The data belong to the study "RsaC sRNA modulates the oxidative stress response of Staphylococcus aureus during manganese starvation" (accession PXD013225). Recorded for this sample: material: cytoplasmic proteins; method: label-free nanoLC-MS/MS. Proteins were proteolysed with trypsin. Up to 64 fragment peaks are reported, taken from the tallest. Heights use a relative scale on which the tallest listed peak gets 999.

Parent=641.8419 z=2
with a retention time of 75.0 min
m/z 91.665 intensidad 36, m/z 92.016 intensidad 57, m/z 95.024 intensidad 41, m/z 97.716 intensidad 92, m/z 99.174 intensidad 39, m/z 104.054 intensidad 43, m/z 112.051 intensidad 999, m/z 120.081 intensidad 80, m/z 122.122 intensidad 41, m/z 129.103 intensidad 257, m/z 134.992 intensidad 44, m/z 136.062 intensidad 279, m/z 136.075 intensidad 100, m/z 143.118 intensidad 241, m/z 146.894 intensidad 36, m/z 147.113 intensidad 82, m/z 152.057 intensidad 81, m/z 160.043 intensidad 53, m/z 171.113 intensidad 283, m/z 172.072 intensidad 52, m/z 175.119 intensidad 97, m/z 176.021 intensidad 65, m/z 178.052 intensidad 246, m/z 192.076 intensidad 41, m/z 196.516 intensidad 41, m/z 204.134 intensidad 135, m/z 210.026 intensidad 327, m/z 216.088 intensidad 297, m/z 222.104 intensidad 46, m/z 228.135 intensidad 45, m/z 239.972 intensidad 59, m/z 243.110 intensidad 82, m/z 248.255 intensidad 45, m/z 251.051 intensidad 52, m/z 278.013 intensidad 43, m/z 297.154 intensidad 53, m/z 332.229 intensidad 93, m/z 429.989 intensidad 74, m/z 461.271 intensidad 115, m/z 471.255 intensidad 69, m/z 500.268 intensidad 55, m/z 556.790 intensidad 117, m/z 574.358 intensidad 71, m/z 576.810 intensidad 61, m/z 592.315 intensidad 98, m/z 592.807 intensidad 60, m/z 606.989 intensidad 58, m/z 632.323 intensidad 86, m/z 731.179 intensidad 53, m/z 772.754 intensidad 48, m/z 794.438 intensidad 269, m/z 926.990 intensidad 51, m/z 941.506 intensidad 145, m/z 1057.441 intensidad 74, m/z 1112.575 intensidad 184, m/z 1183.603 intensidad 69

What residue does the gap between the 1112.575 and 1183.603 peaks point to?
With a residue mass of 71.037, alanine (A) matches the gap of 71.028.

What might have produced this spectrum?
1. VAGNFGYIEKGK | confident

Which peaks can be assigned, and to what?
imm(F) = 120.081, y1-H2O = 129.103, imm(Y) = 136.075, a2 = 143.118, y1 = 147.113, b2 = 171.113, y2 = 204.134, b3 = 228.135, int. AGN = 243.110, y3 = 332.229, y4 = 461.271, y8++ = 471.255, y10++ = 556.790, y5 = 574.358, y11++ = 592.315, y7 = 794.438, y8 = 941.506, y10 = 1112.575, y11 = 1183.603